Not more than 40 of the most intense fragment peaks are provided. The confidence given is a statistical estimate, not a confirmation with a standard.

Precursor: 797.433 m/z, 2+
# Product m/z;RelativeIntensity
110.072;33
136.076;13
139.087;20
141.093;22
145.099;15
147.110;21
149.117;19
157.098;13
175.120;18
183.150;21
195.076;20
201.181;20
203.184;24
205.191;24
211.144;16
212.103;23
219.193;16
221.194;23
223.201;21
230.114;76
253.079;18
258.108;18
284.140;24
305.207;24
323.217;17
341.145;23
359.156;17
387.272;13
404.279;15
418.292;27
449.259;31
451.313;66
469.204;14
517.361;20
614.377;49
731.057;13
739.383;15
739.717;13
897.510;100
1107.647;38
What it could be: {"TQEGAPLPWYK(+304.21)": "confident"}
Modified residues: an iTRAQ 8-plex tag on K11
Calculated mass: 1592.8505 Da
Bonds covered: 6 of 10
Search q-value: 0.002
Species: Penaeus vannamei
Measured neutral mass: 1592.851 Da
Order taken from the database: T1-Q2, G4-A5, P6-L7, P8-W9
Ion assignments:
m/z 136.076: Y immonium
m/z 183.150: internal PL-CO
m/z 211.144: internal PL
m/z 212.103: b2-H2O+
m/z 230.114: b2+
m/z 258.108: internal QE
m/z 284.140: internal PW
m/z 341.145: b3-H2O+
m/z 359.156: b3+
m/z 451.313: y1+
m/z 469.204: b5-H2O+
m/z 614.377: y2+
m/z 897.510: y4+
m/z 1107.647: y6+

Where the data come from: The sample was obtained from Penaeus vannamei. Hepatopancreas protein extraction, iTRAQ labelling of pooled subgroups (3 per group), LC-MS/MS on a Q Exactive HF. Sample details: material: hepatopancreas; treatment: white spot syndrome virus infection; time: 12 h post infection. Enzymatic digestion was performed using trypsin. Spectra from Q Exactive HF.